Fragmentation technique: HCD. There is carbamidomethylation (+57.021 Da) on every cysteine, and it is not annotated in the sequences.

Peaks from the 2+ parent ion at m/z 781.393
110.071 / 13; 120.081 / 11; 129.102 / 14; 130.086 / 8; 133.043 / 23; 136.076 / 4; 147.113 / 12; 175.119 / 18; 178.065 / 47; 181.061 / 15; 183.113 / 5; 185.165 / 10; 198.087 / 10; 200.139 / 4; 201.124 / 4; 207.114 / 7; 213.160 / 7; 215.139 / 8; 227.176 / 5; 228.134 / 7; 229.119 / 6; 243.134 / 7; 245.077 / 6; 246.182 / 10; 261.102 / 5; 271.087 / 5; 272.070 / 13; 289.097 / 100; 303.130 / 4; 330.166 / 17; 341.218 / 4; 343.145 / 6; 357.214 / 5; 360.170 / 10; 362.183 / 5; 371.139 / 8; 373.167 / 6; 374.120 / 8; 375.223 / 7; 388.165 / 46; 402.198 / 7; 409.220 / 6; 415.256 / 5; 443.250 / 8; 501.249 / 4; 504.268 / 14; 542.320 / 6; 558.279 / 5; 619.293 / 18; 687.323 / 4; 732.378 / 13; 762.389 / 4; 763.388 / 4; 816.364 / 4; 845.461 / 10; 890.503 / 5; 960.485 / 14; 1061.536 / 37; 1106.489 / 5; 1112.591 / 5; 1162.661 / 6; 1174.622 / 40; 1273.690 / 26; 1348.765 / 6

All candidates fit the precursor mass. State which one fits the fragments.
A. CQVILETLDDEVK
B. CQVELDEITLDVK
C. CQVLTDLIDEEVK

C, CQVLTDLIDEEVK. Number of matched b and y ions: 9 for A, 6 for B and 14 for C.

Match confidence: firm, 99%
Matched peaks:
  129.102 y1-H2O
  130.086 y1-NH3
  133.043 a1
  147.113 y1
  185.165 int(VL-CO)
  200.139 int(QV-CO)
  201.124 int(DL-CO)
  213.160 int(VL)
  215.139 int(LT)
  227.176 int(LI)
  228.134 int(QV)
  229.119 int(DL)
  245.077 int(DE)
  246.182 y2
  261.102 a2
  271.087 b2-H2O
  272.070 b2-NH3
  289.097 b2
  330.166 int(LTD)
  341.218 int(QVL)
  357.214 y3-H2O
  360.170 a3
  371.139 b3-NH3
  374.120 int(DEE)
  375.223 y3
  388.165 b3
  443.250 int(LTDL)
  501.249 b4
  504.268 y4
  619.293 y5
  732.378 y6
  845.461 y7
  960.485 y8
  1061.536 y9
  1174.622 y10
  1273.690 y11